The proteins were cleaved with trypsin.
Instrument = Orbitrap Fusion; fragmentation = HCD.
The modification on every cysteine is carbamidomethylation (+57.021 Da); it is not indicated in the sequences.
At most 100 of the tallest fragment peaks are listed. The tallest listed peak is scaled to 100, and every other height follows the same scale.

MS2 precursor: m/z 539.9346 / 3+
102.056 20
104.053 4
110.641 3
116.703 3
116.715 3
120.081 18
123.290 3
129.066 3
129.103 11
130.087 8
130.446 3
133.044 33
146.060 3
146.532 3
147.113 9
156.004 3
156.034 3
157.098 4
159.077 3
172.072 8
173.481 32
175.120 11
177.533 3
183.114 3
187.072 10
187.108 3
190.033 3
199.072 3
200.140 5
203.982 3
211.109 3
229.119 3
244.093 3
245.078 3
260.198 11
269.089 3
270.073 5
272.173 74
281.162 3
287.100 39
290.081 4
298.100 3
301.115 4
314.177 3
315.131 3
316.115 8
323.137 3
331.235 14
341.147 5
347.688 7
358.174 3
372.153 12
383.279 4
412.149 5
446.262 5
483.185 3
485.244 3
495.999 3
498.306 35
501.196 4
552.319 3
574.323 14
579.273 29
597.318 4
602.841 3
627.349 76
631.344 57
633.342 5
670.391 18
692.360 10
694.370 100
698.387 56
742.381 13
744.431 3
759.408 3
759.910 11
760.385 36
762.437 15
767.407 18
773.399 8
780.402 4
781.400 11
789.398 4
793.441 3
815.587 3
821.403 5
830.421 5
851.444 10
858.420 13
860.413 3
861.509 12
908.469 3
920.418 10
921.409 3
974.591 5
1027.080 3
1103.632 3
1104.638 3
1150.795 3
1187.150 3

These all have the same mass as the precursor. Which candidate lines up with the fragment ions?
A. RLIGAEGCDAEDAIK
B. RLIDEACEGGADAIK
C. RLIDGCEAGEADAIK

Answer: B (RLIDEACEGGADAIK).

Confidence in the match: 99%
Annotation:
  102.056 imm(E)
  129.103 y1-H2O+
  130.087 y1-NH3+
  133.044 imm(C(cam))
  147.113 y1+
  244.093 int. EGG
  260.198 y2+
  301.115 int. GGAD
  314.177 b5++
  315.131 int. EGGA
  316.115 int. DEA
  331.235 y3+
  383.279 b3+
  446.262 y4+
  498.306 b4+
  574.323 y6+
  627.349 b5+
  631.344 y7+
  670.391 a6+
  698.387 b6+
  742.381 y8-H2O+
  760.385 y8+
  830.421 a7+
  858.420 b7+
  920.418 y9+
Likely co-fragmented peptide: VGEEVEIVGIKDTTK (3+), giving b2+ 157.098, y7+ 762.437, y8+ 861.509, y9+ 974.591, y10+ 1103.632